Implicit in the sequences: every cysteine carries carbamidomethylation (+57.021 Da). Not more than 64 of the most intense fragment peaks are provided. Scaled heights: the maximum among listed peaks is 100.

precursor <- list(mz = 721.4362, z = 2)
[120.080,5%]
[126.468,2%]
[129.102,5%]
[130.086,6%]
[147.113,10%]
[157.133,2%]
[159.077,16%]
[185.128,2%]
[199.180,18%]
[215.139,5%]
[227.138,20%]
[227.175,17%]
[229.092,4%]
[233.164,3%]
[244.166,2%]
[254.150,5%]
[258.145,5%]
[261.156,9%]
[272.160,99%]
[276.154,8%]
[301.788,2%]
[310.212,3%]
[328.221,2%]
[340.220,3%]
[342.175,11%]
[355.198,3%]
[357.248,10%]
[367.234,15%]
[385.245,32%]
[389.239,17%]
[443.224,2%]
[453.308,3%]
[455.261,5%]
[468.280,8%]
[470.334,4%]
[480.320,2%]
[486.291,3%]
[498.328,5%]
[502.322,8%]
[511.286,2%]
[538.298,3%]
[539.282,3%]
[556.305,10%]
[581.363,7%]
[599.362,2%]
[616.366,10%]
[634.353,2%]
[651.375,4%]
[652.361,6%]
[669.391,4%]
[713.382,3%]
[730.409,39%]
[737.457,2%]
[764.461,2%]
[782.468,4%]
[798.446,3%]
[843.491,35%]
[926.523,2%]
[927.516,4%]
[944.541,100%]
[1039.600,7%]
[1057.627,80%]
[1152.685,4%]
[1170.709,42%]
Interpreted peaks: y1 +K (147.113), y2 +E (276.154), y3 +L (389.239), y4 +L (502.322), y5 +N (616.366), y6 +N (730.409), y7 +L (843.491), y8 +T (944.541), y9 +L (1057.627), y10 +L (1170.709), b2 +SA (159.077), b3 +I (272.160), b4 +L (385.245), b5 +L (498.328), y1-H2O (129.102), y1-NH3 (130.086), y2-H2O (258.145), y6-NH3 (713.382), y8-H2O (926.523), y8-NH3 (927.516), b3-H2O (254.150), b4-H2O (367.234), b5-H2O (480.320), b6-H2O (581.363), a3 (244.166), a4 (357.248), a5 (470.334), int(AI-CO) (157.133), int(AI) (185.128), int(IL-CO) (199.180), int(LT) (215.139), int(IL) (227.175), int(NN) (229.092), int(LLT-H2O) (310.212), int(LLT) (328.221), int(LNN) (342.175), int(TLNN) (443.224), int(LNNL) (455.261)
Peptide: SAILLTLNNLLEK
Conf.: 99%
Close rivals: n/a
Chemical formula: C65H116N16O20; Precursor mass error: +1.8 ppm; Matched intensity: 84%; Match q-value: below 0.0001; From protein: eIF-2-alpha kinase activator GCN1 (SMACR_07644, A0A8S8ZWV6); Taxon: Sordaria macrospora; Order not fixed by the main ion series: S1-A2

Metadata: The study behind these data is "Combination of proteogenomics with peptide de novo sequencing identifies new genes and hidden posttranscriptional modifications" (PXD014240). Taxon: Sordaria macrospora. The sample: strain: R19027 (wild type); genotype: wild type; genome: PRJNA391581; material: mycelium; time: 7 days; medium: BMM liquid medium; method: trypsin digestion, pH 8. Digested with trypsin.